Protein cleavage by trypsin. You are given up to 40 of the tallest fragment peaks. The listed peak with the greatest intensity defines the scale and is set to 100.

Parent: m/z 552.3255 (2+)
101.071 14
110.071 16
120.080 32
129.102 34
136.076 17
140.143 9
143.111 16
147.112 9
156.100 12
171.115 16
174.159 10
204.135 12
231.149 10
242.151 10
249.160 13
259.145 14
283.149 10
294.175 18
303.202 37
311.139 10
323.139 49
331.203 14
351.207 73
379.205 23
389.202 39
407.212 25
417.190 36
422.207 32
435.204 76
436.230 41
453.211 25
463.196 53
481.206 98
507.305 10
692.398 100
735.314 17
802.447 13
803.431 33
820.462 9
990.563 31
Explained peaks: {"101.071": "Q immonium", "120.080": "F immonium", "129.102": "y1-H2O", "147.112": "y1", "171.115": "b2", "692.398": "y6", "802.447": "y7-H2O", "803.431": "y7-NH3", "820.462": "y7", "990.563": "y9"}
ID: IGIQPTSIFK, probability 0.99
PTMs: none; Theoretical neutral mass: 1102.6386 Da; Error: -2.0 ppm; Matched intensity: 26%; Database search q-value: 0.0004; Precursor neutral mass: 1102.636 Da